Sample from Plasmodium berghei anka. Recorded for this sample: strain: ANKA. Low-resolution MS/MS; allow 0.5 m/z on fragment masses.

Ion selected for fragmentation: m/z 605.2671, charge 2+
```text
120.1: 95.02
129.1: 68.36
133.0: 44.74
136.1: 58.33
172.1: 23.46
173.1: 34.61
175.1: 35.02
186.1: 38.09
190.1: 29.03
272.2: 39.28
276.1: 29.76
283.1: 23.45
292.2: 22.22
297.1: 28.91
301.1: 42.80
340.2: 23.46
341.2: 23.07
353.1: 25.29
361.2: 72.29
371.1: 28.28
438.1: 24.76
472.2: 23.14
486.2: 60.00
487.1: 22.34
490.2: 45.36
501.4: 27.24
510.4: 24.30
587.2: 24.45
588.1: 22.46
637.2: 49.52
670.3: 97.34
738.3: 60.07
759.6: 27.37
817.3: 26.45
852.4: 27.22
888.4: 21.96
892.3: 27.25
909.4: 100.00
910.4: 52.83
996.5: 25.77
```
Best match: N[Deamidated]GQGNTFEWR
Est. probability: 95%
Mods: deamidation on N1; Mass error: -1.2 ppm; Share of listed intensity explained: 47%; Bond coverage: 8 of 9; Observed mass: 1208.520 Da; Residues whose order the peaks leave open: N1-G2
Peak labels: y1 = 175.1; y2 = 361.2; y3 = 490.2; y4 = 637.2; y5 = 738.3; y6 = 852.4; y7 = 909.4; b2 = 173.1; b3 = 301.1; b5 = 472.2; y7-NH3 = 892.3; y8-H2O^2 = 510.4; b3-H2O = 283.1; b4-H2O = 340.2; immonium F = 120.1; y7 isotope = 910.4